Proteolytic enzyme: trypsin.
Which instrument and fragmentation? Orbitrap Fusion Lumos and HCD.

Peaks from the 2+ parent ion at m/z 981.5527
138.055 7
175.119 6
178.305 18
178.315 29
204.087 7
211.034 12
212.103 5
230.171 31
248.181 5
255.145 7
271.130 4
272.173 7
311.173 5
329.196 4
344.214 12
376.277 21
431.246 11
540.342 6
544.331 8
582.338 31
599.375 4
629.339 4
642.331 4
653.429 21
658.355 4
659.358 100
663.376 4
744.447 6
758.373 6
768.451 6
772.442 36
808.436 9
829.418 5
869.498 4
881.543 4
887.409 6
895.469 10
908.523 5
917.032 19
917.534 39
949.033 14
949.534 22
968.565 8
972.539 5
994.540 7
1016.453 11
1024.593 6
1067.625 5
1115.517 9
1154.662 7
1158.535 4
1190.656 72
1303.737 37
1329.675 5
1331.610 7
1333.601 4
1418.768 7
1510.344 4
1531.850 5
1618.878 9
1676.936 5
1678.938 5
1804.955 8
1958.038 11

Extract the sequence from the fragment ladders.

A precursor at m/z 981.5527 with charge 2+ means a neutral mass of 1961.091 Da.

The y series goes from the C-terminus, and its starting value is water plus a proton (19.018):
y1 175.119: +156.101 = R
y2 272.173: +97.054 = P
y? 582.338: +310.165 = a stretch that the mass alone does not identify
y? 808.436: +226.098 = a gap that fits E + P (order open)
y? 895.469: +87.033 = S
y? 994.540: +99.071 = V
y? 1190.656: +196.116 = a gap that fits P + V (order open)
y? 1303.737: +113.081 = L/I
y? 1418.768: +115.031 = D
y? 1531.850: +113.082 = L/I
y? 1618.878: +87.028 = S
Beyond the last y ion, up to the whole peptide (MH+): 343.22 = N with the terminal +229.16

b ladder as read from the N-terminus, with a proton (1.007) as the base:
b1 344.214: +343.207 = N with the terminal +229.16
b2 431.246: +87.032 = S
b3 544.331: +113.085 = L/I
b4 659.358: +115.027 = D
b5 772.442: +113.084 = L/I
b6 869.498: +97.056 = P
b7 968.565: +99.067 = V
b8 1067.625: +99.060 = V
b9 1154.662: +87.037 = S

Combined: [+229.1629]-NSLDLPVVS{226.098}{310.165}PR. These steps give only the mass of each gap. L is written for L/I.

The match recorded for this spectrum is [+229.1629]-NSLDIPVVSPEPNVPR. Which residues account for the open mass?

PE accounts for the 226.098 gap (calc. 226.095).
PNV accounts for the 310.165 gap (calc. 310.164).
The peptide's calculated mass is 1961.078 Da.

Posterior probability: 99%
Peak annotations:
y1	175.119
y2	272.173
y5	582.338
y7	808.436
y8	895.469
y9	994.540
y11	1190.656
y12	1303.737
y13	1418.768
y14	1531.850
y15	1618.878
b1	344.214
b2	431.246
b3	544.331
b4	659.358
b5	772.442
b6	869.498
b7	968.565
b8	1067.625
b9	1154.662
y2-17	255.145
b4-17	642.331
a5	744.447
prec-18(2+)	972.539
int(PN)	212.103
int(PNV)	311.173
cleaved tag	230.171